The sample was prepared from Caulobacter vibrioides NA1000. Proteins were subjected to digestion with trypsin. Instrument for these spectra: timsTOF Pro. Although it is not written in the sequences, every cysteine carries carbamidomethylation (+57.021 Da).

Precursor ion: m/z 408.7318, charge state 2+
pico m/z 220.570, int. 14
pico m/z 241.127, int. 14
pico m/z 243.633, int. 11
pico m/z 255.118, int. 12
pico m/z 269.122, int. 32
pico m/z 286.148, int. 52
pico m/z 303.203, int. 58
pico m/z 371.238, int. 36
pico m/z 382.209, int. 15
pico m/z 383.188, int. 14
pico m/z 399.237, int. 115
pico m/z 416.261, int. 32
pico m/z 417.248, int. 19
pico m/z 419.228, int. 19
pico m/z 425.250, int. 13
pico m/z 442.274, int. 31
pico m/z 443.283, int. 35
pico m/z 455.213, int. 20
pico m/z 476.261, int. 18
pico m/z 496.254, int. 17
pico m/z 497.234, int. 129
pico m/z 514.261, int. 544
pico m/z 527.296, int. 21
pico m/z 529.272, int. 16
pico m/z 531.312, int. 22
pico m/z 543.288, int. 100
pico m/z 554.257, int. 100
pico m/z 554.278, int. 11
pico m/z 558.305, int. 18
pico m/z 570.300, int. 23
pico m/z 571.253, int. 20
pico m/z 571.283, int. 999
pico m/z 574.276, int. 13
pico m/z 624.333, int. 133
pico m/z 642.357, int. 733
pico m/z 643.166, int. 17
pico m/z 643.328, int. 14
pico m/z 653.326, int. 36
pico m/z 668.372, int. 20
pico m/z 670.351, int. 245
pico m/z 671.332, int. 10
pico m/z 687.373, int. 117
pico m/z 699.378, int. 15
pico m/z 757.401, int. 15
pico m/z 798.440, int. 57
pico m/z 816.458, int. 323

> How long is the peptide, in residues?
The peptide is 7 residues long.

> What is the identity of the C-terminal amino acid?
Residue: lysine (K).

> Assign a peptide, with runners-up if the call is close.
RELDGVK
Confidence: near certain

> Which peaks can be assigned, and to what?
m/z 303.203: y3
m/z 531.312: y5
m/z 286.148: b2
m/z 399.237: b3
m/z 514.261: b4
m/z 571.283: b5
m/z 670.351: b6
m/z 643.328: y6-NH3
m/z 269.122: b2-NH3
m/z 382.209: b3-NH3
m/z 496.254: b4-H2O
m/z 497.234: b4-NH3
m/z 554.257: b5-NH3
m/z 653.326: b6-NH3
m/z 371.238: a3
m/z 543.288: a5
m/z 642.357: a6
m/z 816.458: p

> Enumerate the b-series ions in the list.
b2, b3, b4, b5 and b6.